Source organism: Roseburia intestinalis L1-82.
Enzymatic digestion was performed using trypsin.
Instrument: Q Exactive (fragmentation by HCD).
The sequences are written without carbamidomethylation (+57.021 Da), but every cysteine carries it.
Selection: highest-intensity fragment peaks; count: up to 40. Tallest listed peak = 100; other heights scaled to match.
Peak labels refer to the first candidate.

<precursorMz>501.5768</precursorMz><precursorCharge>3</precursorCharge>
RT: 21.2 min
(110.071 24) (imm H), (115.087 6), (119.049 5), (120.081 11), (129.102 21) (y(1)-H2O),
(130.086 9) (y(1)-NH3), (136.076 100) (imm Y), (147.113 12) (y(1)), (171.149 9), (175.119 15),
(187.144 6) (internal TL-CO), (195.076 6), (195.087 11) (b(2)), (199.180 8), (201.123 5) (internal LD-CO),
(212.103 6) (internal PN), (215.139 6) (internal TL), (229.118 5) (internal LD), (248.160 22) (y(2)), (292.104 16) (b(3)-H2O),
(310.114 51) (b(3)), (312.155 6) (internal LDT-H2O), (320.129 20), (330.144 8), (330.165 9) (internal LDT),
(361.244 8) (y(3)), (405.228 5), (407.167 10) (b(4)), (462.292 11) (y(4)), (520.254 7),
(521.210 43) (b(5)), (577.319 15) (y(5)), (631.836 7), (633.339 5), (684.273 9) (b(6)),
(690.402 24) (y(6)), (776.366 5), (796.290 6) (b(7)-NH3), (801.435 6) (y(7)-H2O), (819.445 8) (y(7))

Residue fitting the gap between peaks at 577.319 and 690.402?
The gap equals 113.083 and corresponds to leucine or isoleucine (L/I), which has a residue mass of 113.084.

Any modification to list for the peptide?
Negative.

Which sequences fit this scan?
#1 HGDPNYELDTLTK	99%